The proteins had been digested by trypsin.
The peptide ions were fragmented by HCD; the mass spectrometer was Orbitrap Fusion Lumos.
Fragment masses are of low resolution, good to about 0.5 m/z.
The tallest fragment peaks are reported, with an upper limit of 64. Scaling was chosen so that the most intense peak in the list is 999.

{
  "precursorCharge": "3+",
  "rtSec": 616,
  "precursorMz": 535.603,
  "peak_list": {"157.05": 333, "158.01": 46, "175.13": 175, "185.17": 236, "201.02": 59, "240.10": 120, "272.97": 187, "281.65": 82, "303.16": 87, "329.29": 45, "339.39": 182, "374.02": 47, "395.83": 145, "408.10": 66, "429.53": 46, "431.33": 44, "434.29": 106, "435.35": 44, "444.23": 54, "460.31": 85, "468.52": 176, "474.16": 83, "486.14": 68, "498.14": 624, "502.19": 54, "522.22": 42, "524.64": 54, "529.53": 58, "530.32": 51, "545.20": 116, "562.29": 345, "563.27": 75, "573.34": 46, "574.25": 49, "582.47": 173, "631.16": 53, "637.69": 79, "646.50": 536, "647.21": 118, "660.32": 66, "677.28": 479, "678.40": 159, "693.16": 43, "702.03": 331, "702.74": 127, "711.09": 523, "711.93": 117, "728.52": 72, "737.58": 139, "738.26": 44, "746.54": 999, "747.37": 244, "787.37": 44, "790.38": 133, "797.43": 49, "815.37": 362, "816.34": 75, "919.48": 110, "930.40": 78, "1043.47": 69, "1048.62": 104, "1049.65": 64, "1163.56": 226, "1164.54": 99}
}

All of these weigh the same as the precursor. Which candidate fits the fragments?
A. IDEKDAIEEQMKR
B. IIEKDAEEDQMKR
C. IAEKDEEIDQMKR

C
Matched b and y ion counts: 9 for A, 11 for B and 23 for C.

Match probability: 99%
Ion assignments: {"746.54": "y12++", "498.14": "y12+++", "646.50": "y10++", "711.09": "y11++", "677.28": "y5", "815.37": "b7", "562.29": "y4", "157.05": "a2 or y1-H2O", "702.03": "y11-H2O++", "185.17": "b2", "1163.56": "y9", "339.39": "y5++", "175.13": "y1", "582.47": "y9++", "678.40": "y5 isotope", "395.83": "y6++", "737.58": "y12-H2O++", "790.38": "y6", "545.20": "y4-NH3", "919.48": "y7", "434.29": "y3", "1048.62": "y8", "1164.54": "y9 isotope", "303.16": "y2", "460.31": "y7++", "281.65": "y4++", "816.34": "b7 isotope", "563.27": "y4 isotope", "1043.47": "b9", "660.32": "y5-NH3", "408.10": "b7++", "1049.65": "y8 isotope", "797.43": "b7-H2O", "573.34": "y9-H2O++", "435.35": "y3 isotope", "522.22": "b9++"}